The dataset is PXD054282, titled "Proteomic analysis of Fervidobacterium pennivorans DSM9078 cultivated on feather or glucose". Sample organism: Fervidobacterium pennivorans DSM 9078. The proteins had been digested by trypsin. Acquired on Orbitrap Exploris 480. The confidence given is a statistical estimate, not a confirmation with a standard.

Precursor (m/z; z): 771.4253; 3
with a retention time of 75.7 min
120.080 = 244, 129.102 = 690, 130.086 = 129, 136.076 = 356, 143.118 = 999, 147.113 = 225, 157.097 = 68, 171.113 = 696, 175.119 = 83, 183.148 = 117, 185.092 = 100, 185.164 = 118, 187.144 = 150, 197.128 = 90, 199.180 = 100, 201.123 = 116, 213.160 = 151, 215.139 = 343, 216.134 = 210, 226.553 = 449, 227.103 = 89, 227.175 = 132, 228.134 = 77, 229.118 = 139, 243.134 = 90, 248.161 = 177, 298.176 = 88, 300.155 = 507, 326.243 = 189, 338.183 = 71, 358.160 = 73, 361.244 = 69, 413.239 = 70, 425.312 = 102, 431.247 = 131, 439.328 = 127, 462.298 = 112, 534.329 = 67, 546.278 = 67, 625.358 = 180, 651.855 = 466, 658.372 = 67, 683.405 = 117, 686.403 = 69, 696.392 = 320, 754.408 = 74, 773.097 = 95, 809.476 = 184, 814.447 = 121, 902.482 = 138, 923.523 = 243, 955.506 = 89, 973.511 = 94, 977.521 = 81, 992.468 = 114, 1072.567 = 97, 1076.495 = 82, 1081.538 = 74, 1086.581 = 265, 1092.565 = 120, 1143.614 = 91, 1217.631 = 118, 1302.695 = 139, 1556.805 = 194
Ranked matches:
#1 GLEISKKPEIMYNLAYTLTK [0.99]
Formula: C106H174N24O31S
Mass error: +1.9 ppm
From protein: Tetratricopeptide repeat protein (Ferpe_1788, H9UE98)
Location: 241-260
Residues the ladder does not order: G1-L2, S5-K7, P8-I10, Y16-T17
Peak labels: {"y1-18": 129.102, "y1-17": 130.086, "Imm-Y": 136.076, "a2": 143.118, "y1": 147.113, "b2": 171.113, "int TL-28": 187.144, "int TL-18": 197.128, "int IS": 201.123, "int TL": 215.139, "int SK": 216.134, "int PE": 227.103, "int NL": 228.134, "int LE": 243.134, "y2": 248.161, "b3": 300.155, "y3": 361.244, "b4": 413.239, "y5": 625.358, "y6": 696.392, "y7": 809.476, "y8": 923.523, "y9": 1086.581, "y10": 1217.631, "y13": 1556.805}